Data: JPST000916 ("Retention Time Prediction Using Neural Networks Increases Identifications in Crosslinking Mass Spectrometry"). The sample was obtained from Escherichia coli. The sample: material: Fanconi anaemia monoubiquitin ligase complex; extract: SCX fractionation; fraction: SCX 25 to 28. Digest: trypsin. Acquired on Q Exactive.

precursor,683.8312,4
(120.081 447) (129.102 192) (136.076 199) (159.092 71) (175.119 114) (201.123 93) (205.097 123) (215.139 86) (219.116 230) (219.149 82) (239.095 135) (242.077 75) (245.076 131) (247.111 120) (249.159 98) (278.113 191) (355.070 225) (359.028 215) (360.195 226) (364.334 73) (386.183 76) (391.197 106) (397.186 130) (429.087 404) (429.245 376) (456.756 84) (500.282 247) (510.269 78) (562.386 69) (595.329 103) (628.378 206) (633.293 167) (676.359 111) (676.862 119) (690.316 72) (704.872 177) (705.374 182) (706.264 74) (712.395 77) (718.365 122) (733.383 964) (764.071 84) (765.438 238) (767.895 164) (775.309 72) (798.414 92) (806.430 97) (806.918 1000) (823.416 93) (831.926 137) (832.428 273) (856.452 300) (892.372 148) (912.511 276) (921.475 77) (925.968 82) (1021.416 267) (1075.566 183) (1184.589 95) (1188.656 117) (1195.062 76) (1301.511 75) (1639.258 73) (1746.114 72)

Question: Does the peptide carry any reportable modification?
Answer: Yes, namely oxidation on M1.

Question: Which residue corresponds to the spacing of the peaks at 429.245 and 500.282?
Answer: The interval measures 71.037 and matches alanine (A), residue mass 71.037.

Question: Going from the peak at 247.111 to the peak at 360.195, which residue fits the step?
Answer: Gap 113.084: leucine or isoleucine (L/I), residue mass 113.084.

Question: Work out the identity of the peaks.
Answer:
429.245 → y4
500.282 → y5 +A
628.378 → y6 +K
765.438 → y7 +H
912.511 → y8 +F
456.756 → y8^2
1075.566 → y9 +Y
1188.656 → y10 +L
676.359 → y11^2 +Y
704.872 → y12^2 +G
733.383 → y13^2 +G
806.918 → y14^2 +F
856.452 → y15^2 +V
247.111 → b2 +M[Oxidation]V
360.195 → b3 +L
633.293 → b6 +SGE
690.316 → b7 +G
892.372 → b9 +SD
1021.416 → b10 +E
129.102 → y1-H2O
201.123 → y2-NH3
219.116 → a2
205.097 → int. FG
245.076 → int. DE
278.113 → int. GGY
391.197 → int. GGYL
120.081 → immonium F
136.076 → immonium Y
676.862 → y11^2+i
705.374 → y12^2+i

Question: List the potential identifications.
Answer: M[Oxidation]VLSGEGSDEVFGGYLYFHKAPNAK
ID confidence: 0.99

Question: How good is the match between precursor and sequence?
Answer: By calculation the m/z is 683.8311, which means an error of +0.2 ppm.

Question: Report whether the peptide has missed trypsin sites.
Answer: 1 left uncut: after K20.

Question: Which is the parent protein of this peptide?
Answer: Asparagine synthetase B [glutamine-hydrolyzing] (asnB, P22106), residues 344 to 368.

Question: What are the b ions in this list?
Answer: b2, b3, b6, b7, b9 and b10.